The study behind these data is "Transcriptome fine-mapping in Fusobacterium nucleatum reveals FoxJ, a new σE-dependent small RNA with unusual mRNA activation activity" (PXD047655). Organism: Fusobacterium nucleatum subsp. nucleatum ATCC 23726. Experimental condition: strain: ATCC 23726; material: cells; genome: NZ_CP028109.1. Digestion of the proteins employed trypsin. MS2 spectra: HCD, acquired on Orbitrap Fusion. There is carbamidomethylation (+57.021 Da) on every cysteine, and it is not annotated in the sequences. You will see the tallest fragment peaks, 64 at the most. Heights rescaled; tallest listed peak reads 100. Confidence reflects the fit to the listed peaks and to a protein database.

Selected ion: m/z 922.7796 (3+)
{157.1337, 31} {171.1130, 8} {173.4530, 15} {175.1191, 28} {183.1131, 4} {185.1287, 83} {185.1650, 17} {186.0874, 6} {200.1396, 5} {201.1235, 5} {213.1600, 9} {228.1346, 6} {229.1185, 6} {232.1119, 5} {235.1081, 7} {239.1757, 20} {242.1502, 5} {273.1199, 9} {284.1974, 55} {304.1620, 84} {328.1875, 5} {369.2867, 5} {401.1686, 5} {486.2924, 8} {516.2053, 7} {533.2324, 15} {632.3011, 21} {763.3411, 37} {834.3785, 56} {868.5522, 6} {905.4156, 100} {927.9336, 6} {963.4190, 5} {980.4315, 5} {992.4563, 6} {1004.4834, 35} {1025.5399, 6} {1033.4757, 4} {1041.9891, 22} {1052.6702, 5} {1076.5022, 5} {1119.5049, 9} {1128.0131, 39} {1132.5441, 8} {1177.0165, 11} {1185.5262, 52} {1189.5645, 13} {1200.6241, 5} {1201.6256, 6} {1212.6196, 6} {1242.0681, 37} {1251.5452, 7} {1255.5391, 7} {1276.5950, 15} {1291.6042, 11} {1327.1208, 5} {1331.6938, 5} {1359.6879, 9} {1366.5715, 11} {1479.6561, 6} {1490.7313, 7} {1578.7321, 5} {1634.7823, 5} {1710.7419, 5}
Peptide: LAVIDGDVERGSFMSGQVAAMVNDER
Confidence: secure, 99%
Alternatives: none
Formula: C115H188N34O41S2
Monoisotopic mass: 2765.3113 Da
Error: +2.1 ppm
Intensity explained: 87%
Bonds covered: 21 of 25
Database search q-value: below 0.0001
Species: Fusobacterium nucleatum
Observed mass: 2765.317 Da
Stretches of unproven order: G6-D7, R10-S12, N23-D24
Fragment ions:
a2	157.1337
internal-AV	171.1130
y1	175.1191
b2	185.1287
internal-VI-28	185.1650
internal-GQ	186.0874
internal-QV-28	200.1396
internal-ID-28	201.1235
internal-VI	213.1600
internal-QV	228.1346
internal-ID	229.1185
internal-SF	235.1081
internal-VAA	242.1502
internal-SGQ	273.1199
b3	284.1974
y2	304.1620
internal-VID	328.1875
internal-IDGD	401.1686
y4-17	516.2053
y4	533.2324
y5	632.3011
y6	763.3411
y7	834.3785
y8	905.4156
y17^2	927.9336
y18^2	992.4563
y9	1004.4834
y19-17^2	1033.4757
y19^2	1041.9891
y21-17^2	1119.5049
y21^2	1128.0131
y10	1132.5441
y22-17^2	1177.0165
y22^2	1185.5262
y11	1189.5645
b12	1212.6196
y23^2	1242.0681
y12	1276.5950
y24^2	1291.6042
y25^2	1327.1208
a13	1331.6938
b13	1359.6879
b14	1490.7313
b16	1634.7823